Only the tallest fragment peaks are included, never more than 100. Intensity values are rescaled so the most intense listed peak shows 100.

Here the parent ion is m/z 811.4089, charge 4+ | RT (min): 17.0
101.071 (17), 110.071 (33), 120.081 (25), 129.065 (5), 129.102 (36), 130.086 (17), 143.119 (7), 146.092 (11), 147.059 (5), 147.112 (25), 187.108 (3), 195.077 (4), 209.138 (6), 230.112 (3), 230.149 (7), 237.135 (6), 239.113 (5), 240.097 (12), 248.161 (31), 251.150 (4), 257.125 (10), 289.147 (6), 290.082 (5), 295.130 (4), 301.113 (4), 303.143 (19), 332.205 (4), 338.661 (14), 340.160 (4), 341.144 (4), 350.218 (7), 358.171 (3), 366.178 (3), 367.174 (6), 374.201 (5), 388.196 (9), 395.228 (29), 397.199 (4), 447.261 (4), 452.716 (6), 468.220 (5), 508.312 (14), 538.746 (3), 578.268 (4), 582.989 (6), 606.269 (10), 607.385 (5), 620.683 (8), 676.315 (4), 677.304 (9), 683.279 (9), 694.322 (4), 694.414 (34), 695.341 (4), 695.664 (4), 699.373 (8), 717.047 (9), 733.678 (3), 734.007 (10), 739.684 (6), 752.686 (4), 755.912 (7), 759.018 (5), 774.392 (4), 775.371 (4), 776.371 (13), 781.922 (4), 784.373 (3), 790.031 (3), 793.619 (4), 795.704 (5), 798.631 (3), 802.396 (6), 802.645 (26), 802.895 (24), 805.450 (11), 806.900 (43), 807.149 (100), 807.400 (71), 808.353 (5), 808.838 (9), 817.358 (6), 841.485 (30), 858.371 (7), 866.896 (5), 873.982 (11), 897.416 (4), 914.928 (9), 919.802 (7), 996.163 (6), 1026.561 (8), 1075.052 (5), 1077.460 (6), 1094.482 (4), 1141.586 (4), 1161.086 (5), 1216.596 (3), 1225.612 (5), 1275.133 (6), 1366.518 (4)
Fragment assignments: 147.11 [y1], 248.16 [y2], 395.23 [y3], 508.31 [y4], 607.39 [y5], 694.41 [y6], 841.49 [y7], 1026.56 [y9], 1141.59 [y10], 699.37 [y12^2], 755.91 [y13^2], 805.45 [y14^2], 873.98 [y15^2], 582.99 [y15^3], 620.68 [y16^3], 1075.05 [y18^2], 717.05 [y18^3], 1161.09 [y20^2], 774.39 [y20^3], 1225.61 [y21^2], 1275.13 [y22^2], 919.80 [y24^3], 996.16 [y26^3], 257.13 [b2], 358.17 [b3], 694.32 [b6], 397.20 [b7^2], 1094.48 [b10], 817.36 [b14^2], 866.90 [b15^2], 578.27 [b15^3], 739.68 [b19^3], 129.10 [y1-H2O], 130.09 [y1-NH3], 230.15 [y2-H2O], 1216.60 [y21-H2O^2], 239.11 [b2-H2O], 240.10 [b2-NH3], 340.16 [b3-H2O], 341.14 [b3-NH3], 468.22 [b4-H2O], 606.27 [b5-NH3], 303.14 [b5-H2O^2], 676.32 [b6-H2O], 677.30 [b6-NH3], 338.66 [b6-H2O^2], 775.37 [b7-H2O], 776.37 [b7-NH3], 388.20 [b7-H2O^2], 452.72 [b8-H2O^2], 1077.46 [b10-NH3], 538.75 [b10-H2O^2], 1366.52 [b12-NH3], 683.28 [b12-H2O^2], 808.35 [b14-H2O^2], 808.84 [b14-NH3^2], 858.37 [b15-NH3^2], 914.93 [b16-NH3^2], 101.07 [a1], 806.90 [prec-H2O^4], 807.15 [prec-NH3^4], 187.11 [internal SV], 209.14 [internal HV-CO], 230.11 [internal QT], 237.14 [internal HV], 251.15 [internal IH], 290.08 [internal DC[Propionamide]], 301.11 [internal QDG], 350.22 [internal IHV], 366.18 [internal DIH], 367.17 [internal TQH], 447.26 [internal FSVL], 110.07 [H immonium], 120.08 [F immonium], 807.40 [prec-NH3^4 iso1]
Sequences that fit:
- QQTQHAVEGDC[Propionamide]DIHVLKQDGQFSVLFTK - fair, 70%
Neutral mass: 3241.606 Da

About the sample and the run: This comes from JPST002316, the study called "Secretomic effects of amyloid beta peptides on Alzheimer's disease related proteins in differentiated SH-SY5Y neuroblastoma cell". The sample derives from Homo sapiens. Recorded for this sample: strain: SH-SY5Y; material: culture medium (secretome); differentiation: retinoic acid and BDNF; dose: 100 µg/mL; medium: DMEM with 10% FBS; method: nanoLC ZenoTOF 7600 DDA. Proteins were proteolysed with trypsin. Fragmentation type: HCD.